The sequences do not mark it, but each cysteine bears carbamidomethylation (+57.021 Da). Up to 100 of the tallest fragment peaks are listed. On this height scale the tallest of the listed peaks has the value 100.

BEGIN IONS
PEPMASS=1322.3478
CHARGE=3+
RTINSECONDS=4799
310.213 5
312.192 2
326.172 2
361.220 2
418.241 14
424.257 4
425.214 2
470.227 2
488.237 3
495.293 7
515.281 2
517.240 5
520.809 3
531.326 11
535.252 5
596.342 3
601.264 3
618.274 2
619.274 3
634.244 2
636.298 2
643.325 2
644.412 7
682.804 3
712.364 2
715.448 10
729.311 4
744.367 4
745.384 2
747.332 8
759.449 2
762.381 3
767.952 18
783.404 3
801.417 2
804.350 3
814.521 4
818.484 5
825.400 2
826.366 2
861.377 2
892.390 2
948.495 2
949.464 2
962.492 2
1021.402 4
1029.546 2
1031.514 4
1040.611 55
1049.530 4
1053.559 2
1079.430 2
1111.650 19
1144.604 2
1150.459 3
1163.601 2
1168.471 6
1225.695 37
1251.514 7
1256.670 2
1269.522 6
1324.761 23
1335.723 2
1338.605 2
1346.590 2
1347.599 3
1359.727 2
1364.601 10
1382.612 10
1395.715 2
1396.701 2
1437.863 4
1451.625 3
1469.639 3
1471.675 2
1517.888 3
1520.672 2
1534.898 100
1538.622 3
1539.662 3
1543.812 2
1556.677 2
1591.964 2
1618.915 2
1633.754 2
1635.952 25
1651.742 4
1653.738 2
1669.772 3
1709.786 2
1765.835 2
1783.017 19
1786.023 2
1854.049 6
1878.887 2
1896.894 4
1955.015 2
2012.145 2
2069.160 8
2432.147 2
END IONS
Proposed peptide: LTASDMQGGCFTISSLGGIGGTAFTPIVNAPEVAILGVSR 99%
Molecular formula: C173H282N46O56S2 | Theoretical neutral mass: 3964.0074 Da | Backbone bonds with an ion: 29 of 39 | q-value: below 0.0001 | Protein: Acetyltransferase component of pyruvate dehydrogenase complex (aceF, A0A6L9JLF1) | Organism: Photorhabdus laumondii | Observed mass: 3964.022 Da
What each peak is: 361.220 y3, 418.241 y4, 531.326 y5, 644.412 y6, 715.448 y7, 814.521 y8, 1040.611 y10, 520.809 y10++, 1111.650 y11, 1225.695 y12, 1324.761 y13, 1437.863 y14, 1534.898 y15, 767.952 y15++, 1635.952 y16, 818.484 y16++, 1783.017 y17, 1854.049 y18, 2012.145 y20, 2069.160 y21, 488.237 b5, 619.274 b6, 747.332 b7, 804.350 b8, 861.377 b9, 1021.402 b10, 1168.471 b11, 1269.522 b12, 1382.612 b13, 1469.639 b14, 1556.677 b15, 1669.772 b16, 1896.894 b19, 1517.888 y15-NH3, 759.449 y15-NH3++, 1618.915 y16-NH3, 1543.812 y31-H2O++, 470.227 b5-H2O, 601.264 b6-H2O, 1150.459 b11-H2O, 1251.514 b12-H2O, 1364.601 b13-H2O, 1451.625 b14-H2O, 1539.662 b15-NH3, 1651.742 b16-H2O, 1878.887 b19-H2O, 310.213 internal PIV, 312.192 internal TPI, 326.172 internal PEV, 424.257 internal PIVN, 495.293 internal PIVNA

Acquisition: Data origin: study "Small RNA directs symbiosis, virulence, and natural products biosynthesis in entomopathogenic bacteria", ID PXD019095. Species of origin: Photorhabdus laumondii. Peptides were generated by digestion with trypsin. Spectrometer: Q Exactive.